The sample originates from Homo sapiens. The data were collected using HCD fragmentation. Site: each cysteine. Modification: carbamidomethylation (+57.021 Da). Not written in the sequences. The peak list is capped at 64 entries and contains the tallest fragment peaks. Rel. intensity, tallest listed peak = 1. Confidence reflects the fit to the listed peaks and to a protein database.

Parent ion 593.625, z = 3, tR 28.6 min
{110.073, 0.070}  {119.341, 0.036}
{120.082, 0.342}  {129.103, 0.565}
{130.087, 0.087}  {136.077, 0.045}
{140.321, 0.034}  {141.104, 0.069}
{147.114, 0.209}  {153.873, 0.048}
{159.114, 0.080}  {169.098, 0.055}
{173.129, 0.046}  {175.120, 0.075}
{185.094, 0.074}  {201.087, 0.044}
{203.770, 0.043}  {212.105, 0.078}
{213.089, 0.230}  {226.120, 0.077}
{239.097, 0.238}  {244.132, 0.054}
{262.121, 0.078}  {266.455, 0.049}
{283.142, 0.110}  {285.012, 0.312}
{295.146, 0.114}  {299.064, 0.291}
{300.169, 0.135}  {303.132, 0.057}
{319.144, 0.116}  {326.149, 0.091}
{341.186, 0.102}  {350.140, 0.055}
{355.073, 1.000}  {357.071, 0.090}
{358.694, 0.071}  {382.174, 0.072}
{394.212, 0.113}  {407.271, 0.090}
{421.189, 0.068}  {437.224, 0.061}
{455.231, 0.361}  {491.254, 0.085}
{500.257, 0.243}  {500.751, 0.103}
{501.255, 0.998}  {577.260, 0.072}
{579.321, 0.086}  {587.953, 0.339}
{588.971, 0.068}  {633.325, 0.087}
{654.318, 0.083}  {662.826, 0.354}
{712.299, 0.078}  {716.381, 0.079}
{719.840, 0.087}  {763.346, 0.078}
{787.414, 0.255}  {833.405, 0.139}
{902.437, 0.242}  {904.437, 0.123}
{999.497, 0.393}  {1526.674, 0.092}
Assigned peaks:
- y1-H2O, 129.103
- y9, 999.497
- b4, 455.231
- y12^2, 662.826
- immonium F, 120.082
- p-NH3^3, 587.953
- y7, 787.414
- y9^2, 500.257
- y8, 902.437
- b2, 213.089
- y1, 147.114
- y7^2, 394.212
- b3, 341.186
- int. NPN, 326.149
- y3, 407.271
- y1-NH3, 130.087
- y13^2, 719.840
- y5, 579.321
- y9-H2O^2, 491.254
- y12-NH3^2, 654.318
- y6, 716.381
- b7-NH3, 763.346
- a2, 185.094
- b7-NH3^2, 382.174
- y6^2, 358.694
- immonium H, 110.073
- int. PN(+0.98)AH, 421.189
- b4-H2O, 437.224
ID: PDKNPNNPN(+0.98)AHGDFLK
Confidence in the match: 99%
PTMs: deamidation on N9
Formula: C77H115N23O26
Calculated mass: 1777.8384 Da
Matched intensity: 49%
Bond coverage: 10 of 15
Source protein: DnaJ homolog subfamily C member 10 (DNAJC10, Q8IXB1)
Taxon: Homo sapiens
Precursor neutral mass: 1777.853 Da
Stretches of unproven order: P1-D2, P5-N7, G12-D13, F14-L15